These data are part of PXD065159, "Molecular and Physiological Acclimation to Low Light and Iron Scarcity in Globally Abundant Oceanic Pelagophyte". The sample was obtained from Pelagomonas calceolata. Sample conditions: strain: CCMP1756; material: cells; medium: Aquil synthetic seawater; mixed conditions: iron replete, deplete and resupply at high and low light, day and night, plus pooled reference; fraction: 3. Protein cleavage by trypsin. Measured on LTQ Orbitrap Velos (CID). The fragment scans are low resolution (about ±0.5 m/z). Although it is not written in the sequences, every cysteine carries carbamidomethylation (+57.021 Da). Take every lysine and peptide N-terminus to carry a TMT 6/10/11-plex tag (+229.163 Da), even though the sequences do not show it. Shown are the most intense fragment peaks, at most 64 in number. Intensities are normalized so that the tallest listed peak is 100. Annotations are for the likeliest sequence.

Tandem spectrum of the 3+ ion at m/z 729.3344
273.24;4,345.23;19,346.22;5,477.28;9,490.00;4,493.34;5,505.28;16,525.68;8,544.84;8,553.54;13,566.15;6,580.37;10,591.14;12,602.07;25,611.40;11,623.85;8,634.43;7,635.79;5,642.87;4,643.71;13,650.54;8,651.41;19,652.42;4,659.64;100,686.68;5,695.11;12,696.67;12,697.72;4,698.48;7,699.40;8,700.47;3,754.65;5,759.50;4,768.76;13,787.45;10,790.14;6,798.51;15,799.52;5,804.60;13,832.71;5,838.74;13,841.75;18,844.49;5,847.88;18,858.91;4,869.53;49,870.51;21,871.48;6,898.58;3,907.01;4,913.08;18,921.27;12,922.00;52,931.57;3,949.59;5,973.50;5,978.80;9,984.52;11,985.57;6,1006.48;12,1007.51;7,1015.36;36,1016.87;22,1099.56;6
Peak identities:
mz,ion
345.23,b1
477.28,a2
493.34,y5
505.28,b2
580.37,y6
602.07,b9²⁺
634.43,y7-NH3
651.41,y7
652.42,y7 13C
659.64,b10²⁺
695.11,b11²⁺
699.40,b4-NH3
768.76,b12²⁺
787.45,b5
798.51,y8
799.52,y8 13C
841.75,y17²⁺
844.49,b6
869.53,y9
870.51,y9 13C
921.27,b15²⁺ or y18²⁺
931.57,b7
949.59,b16²⁺
984.52,y10
985.57,y10 13C
1006.48,b18²⁺
1099.56,y11
Best hit: DCPNAGSRDDAFASFGGGR (99%)
Elemental formula: C87[13C]4H137N28[15N]O32S
Theoretical neutral mass: 2184.9810 Da
Intensity explained: 54%
Bonds covered: 14 of 18
Protein: CCHC-type domain-containing protein (PECAL_1P31440, A0A8J2WUY9)
Protein's organism: Pelagomonas calceolata
Neutral mass: 2184.981 Da
Order not fixed by the main ion series: P3-A5, F15-G16